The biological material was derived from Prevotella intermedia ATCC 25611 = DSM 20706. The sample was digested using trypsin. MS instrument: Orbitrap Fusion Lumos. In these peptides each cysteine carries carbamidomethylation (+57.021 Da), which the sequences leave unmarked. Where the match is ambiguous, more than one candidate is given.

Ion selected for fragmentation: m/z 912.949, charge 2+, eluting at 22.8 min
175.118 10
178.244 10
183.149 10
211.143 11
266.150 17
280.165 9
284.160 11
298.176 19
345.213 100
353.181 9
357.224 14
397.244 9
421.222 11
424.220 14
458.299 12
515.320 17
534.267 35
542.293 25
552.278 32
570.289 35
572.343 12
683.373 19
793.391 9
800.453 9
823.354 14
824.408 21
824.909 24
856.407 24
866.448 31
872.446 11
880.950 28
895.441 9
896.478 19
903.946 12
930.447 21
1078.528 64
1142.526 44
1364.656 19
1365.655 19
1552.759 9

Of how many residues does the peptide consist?
Length: 16 residues.

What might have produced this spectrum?
IPSVSAQPDHKEDM(+15.99)VR
Reliability: 0.99

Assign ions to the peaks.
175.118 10 y1
178.244 10 ?
183.149 10 a2
211.143 11 b2
266.150 17 internal-PSV-H2O
280.165 9 b3-H2O
284.160 11 internal-PSV
298.176 19 b3
345.213 100 ?
353.181 9 ?
357.224 14 y3-CH4SO
397.244 9 b4
421.222 11 y3
424.220 14 ?
458.299 12 ?
515.320 17 ?
534.267 35 ?
542.293 25 ?
552.278 32 ?
570.289 35 internal-PSVSAQ
572.343 12 ?
683.373 19 b7
793.391 9 y6
800.453 9 ?
823.354 14 ?
824.408 21 y15-CH4SO²⁺
824.909 24 y15-CH4SO²⁺ 13C
856.407 24 y15²⁺
866.448 31 y7-CH4SO
872.446 11 ?
880.950 28 parent-CH4SO²⁺
895.441 9 ?
896.478 19 ?
903.946 12 parent-H2O²⁺
930.447 21 y7
1078.528 64 y9-CH4SO
1142.526 44 y9
1364.656 19 y12-CH4SO
1365.655 19 y12-CH4SO 13C
1552.759 9 ?

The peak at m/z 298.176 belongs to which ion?
What appears at m/z 298.176 is b3, namely the first 3 residues (IPS), charge 1+.